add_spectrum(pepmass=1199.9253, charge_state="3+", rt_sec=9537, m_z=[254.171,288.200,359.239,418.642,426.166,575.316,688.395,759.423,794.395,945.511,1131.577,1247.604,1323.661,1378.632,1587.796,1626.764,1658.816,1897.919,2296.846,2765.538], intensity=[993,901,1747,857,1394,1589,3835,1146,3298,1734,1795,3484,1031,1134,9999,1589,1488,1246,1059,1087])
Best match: FYDLVSQQPIMSISTTQAPLMDADWALTDALR
Confidence: 90%
Also possible: none
Elemental formula: C160H249N39O51S2; Calculated mass: 3596.7531 Da; Explained intensity: 70%; From protein: Nucleoporin Nup37 (NEMVEDRAFT_v1g242089, A7S101); Position in protein: 191-222; Taxon: Nematostella vectensis
Assignments:
- y2, 288.200
- y3, 359.239
- y5, 575.316
- y6, 688.395
- y7, 759.423
- y8, 945.511
- y10, 1131.577
- y14, 1587.796
- y14^2+, 794.395
- y15, 1658.816
- b3, 426.166

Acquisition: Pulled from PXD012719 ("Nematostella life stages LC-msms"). Sample source (organism): Nematostella vectensis. Digestion was done with trypsin. Acquired on Q Exactive with HCD.